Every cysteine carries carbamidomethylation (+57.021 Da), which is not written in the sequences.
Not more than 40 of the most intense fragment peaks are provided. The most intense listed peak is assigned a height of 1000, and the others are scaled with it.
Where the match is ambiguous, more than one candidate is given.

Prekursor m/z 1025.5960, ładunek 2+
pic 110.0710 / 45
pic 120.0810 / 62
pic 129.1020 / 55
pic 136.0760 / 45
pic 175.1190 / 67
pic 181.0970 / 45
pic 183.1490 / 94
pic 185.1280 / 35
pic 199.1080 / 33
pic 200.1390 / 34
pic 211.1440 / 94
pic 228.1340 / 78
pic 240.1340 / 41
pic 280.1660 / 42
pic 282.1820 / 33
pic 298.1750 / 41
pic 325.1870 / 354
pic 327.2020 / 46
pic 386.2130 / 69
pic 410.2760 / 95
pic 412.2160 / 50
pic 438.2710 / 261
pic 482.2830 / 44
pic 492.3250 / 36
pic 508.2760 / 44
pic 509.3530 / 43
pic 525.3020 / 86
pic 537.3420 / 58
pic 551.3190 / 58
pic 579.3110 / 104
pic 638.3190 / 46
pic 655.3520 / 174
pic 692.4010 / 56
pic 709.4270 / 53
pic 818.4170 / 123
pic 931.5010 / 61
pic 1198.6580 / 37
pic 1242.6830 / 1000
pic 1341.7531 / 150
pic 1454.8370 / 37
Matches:
1) ALSPLNLVPTLIYPTAPNR, probability 90%
Formula: C95H156N24O26
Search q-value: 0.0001
Protein: Dihydrofolate reductase (NCU08094, Q7SGJ0)
Organism: Neurospora crassa
Observed mass: 2049.177 Da
Marked peaks: {"Imm-Y": 136.0760, "y1": 175.1190, "int. PT-H2O": 181.0970, "int. PL-CO": 183.1490, "b2": 185.1280, "int. PT": 199.1080, "int. LN-CO": 200.1390, "int. PL": 211.1440, "int. LN": 228.1340, "int. LSP-H2O": 280.1660, "int. LSP": 298.1750, "int. PLN": 325.1870, "int. NLV": 327.2020, "y3": 386.2130, "int. SPLN": 412.2160, "int. PLNL": 438.2710, "int. PLNLV": 537.3420, "b6-NH3": 579.3110, "y6": 655.3520, "b7-NH3": 692.4010, "b7": 709.4270, "y7": 818.4170, "y8": 931.5010, "y11": 1242.6830, "y12": 1341.7531, "y13": 1454.8370}

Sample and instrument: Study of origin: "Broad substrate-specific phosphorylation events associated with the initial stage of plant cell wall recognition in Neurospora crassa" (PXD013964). organism=Neurospora crassa. Recorded for this sample: strain: FGSC 2489; genotype: wild type; medium: Vogel's salts, pre-grown on 2% sucrose; treatment: glucomannodextrins; dose: 2 mM; time: 2 minute. The proteins underwent trypsin digestion. Note that the instrument was Q Exactive.